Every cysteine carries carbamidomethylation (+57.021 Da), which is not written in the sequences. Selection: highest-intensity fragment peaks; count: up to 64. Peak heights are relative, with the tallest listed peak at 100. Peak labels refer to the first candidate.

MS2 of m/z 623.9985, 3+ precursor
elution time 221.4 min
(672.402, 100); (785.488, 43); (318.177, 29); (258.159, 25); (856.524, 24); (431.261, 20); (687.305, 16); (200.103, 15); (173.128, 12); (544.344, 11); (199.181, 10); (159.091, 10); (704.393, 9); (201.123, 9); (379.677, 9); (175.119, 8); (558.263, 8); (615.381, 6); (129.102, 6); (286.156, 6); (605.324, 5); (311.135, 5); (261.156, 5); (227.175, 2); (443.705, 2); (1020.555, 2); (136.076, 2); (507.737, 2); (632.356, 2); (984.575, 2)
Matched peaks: 261.156 -> y3 +GGK, 318.177 -> y4 +G, 431.261 -> y5 +L, 544.344 -> y6 +L, 615.381 -> y7 +A, 672.402 -> y8 +G, 785.488 -> y9 +I, 856.524 -> y10 +A, 984.575 -> y11 +Q, 286.156 -> b2 +WV, 558.263 -> b5 +SNA, 687.305 -> b6 +E, 129.102 -> y1-18, 258.159 -> a2, 199.181 -> int. LL-28, 200.103 -> int. AQ, 227.175 -> int. LL, 159.091 -> imm W
Candidates, best first:
  WVSNAEAQQAIGALLGGGK: 0.99
Backbone bonds with an ion: 12 of 18; Residues the ladder does not order: W1-V2, S3-A5, A7-Q8, G17-K19

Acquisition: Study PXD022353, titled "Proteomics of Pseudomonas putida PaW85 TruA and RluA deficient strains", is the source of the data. Sample origin: Pseudomonas putida KT2440. Sample details: strain: PaW85 (KT2440 isogenic); material: whole cells; genotype: wild type; medium: M9 glucose + casamino acids; time: mid-log phase. Digestion enzyme: trypsin. For these measurements the instrument was LTQ Orbitrap XL.